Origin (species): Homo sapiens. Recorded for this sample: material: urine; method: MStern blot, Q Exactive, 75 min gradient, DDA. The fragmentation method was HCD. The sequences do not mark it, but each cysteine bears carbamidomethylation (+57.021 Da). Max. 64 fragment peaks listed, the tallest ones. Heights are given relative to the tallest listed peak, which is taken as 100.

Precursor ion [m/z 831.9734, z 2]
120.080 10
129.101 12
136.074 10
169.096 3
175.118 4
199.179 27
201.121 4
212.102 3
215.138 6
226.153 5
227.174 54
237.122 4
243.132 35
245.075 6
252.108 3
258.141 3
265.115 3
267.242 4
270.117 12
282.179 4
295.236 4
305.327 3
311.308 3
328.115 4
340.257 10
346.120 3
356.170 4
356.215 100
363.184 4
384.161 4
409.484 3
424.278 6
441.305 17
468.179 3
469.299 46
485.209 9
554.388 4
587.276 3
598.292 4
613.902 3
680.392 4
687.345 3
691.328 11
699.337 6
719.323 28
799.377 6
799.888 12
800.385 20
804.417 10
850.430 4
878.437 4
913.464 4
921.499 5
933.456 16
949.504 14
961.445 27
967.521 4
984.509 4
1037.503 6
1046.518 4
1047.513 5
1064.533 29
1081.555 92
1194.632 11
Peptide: ILELLPALTTLTNHN (0.99)
Modified residues: none; Molecular formula: C75H127N19O23; Calculated monoisotopic mass: 1661.9352 Da; Intensity explained: 63%; Protein match: Fibrillin-1 (FBN1, P35555); Taxon: Homo sapiens
Fragment ions: 169.096 int. PA, 199.179 a(2)+, 215.138 int. LT, 227.174 b(2)+, 243.132 int. LE, 252.108 y(2)-H2O+, 270.117 y(2)+, 282.179 int. LPA, 356.215 b(3)+, 384.161 y(3)+, 441.305 a(4)+, 468.179 y(4)-NH3+, 469.299 b(4)+, 485.209 y(4)+, 598.292 y(5)+, 699.337 y(6)+, 800.385 y(7)+, 913.464 y(8)+, 984.509 y(9)+, 1064.533 y(10)-NH3+, 1081.555 y(10)+, 1194.632 y(11)+